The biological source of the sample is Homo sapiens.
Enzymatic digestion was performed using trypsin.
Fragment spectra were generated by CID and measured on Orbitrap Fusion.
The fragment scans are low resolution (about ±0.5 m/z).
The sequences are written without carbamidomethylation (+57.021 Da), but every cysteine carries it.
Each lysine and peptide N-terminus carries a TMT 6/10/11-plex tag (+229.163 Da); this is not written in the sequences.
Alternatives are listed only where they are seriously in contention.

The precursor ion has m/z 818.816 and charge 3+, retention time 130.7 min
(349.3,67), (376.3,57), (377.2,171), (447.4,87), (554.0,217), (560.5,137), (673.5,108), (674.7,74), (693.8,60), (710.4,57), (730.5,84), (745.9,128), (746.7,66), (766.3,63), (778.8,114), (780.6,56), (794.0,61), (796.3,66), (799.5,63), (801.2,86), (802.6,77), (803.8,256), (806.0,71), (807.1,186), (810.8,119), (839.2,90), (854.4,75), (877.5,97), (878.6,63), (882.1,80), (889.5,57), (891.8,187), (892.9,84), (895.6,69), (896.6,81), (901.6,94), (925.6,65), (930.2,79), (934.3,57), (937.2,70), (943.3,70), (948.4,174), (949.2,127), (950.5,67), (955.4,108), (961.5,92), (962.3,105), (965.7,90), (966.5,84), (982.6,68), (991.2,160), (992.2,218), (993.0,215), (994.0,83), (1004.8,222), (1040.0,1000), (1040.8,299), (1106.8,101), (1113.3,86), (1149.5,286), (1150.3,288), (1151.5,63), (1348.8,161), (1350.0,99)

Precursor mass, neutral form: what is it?
2453.426 Da, i.e. (m/z − 1.00728) × 3.

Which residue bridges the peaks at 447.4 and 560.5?
A difference of 113.1 is observed; it matches leucine or isoleucine (L/I), residue mass 113.1.

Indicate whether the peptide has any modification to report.
No, none.

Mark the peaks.
m/z 1040.0: y15^2+ or b15^2+
m/z 1004.8: b14^2+
m/z 554.0: b6^2+
m/z 891.8: b12^2+
m/z 948.4: b13^2+
m/z 377.2: b1
m/z 1348.8: y10
m/z 991.2: y14^2+
m/z 560.5: y3
m/z 745.9: b10^2+
m/z 673.5: y4
m/z 1106.8: b6
m/z 1350.0: y10 13C
m/z 447.4: y2
m/z 801.2: b11-H2O^2+
m/z 349.3: a1
m/z 376.3: y1

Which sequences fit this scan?
FPGFAKPGTEQYLLAK, 99%

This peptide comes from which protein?
Sorting nexin-9 (SNX9, Q9Y5X1), residues 208 to 223.

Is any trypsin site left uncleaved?
No.

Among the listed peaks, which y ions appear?
y1, y2, y3, y4, y10 and y14.

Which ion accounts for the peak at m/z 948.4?
The peak at m/z 948.4 is b13^2+: the first 13 residues (FPGFAKPGTEQYL), charge 2+.